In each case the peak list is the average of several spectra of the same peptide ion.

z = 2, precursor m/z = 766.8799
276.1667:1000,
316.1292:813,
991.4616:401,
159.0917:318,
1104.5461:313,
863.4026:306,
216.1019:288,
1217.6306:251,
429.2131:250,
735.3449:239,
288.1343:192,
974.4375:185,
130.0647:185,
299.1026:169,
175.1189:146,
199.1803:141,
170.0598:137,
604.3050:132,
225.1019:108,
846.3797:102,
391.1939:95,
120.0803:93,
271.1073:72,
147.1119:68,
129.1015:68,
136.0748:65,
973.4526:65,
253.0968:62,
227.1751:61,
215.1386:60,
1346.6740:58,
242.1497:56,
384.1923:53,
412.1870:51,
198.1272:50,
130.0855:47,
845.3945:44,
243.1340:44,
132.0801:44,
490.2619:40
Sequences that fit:
1) WELLQQMNVDTR, probability 99%
Elemental formula: C66H105N19O21S | Calculated mass: 1531.7453 Da | Bonds covered: 11 of 11
Fragment matches:
276.1667:1000 y2+,
316.1292:813 b2+,
991.4616:401 y8+,
159.0917:318 imm. W,
1104.5461:313 y9+,
863.4026:306 y7+,
216.1019:288 unassigned,
1217.6306:251 y10+,
429.2131:250 b3+,
735.3449:239 y6+,
288.1343:192 a2+,
974.4375:185 y8-NH3+,
130.0647:185 unassigned,
299.1026:169 unassigned,
175.1189:146 y1+,
199.1803:141 int(LL-CO),
170.0598:137 unassigned,
604.3050:132 y5+,
225.1019:108 unassigned,
846.3797:102 y7-NH3+,
391.1939:95 y3+,
120.0803:93 unassigned,
271.1073:72 unassigned,
147.1119:68 unassigned,
129.1015:68 unassigned,
136.0748:65 unassigned,
973.4526:65 y8-H2O+,
253.0968:62 unassigned,
227.1751:61 int(LL),
215.1386:60 int(EL-CO),
1346.6740:58 y11+,
242.1497:56 int(LQ),
384.1923:53 unassigned,
412.1870:51 unassigned,
198.1272:50 unassigned,
130.0855:47 unassigned,
845.3945:44 y7-H2O+,
243.1340:44 int(EL),
132.0801:44 unassigned,
490.2619:40 y4+

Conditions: Derived from Homo sapiens. How were the ions fragmented? By HCD.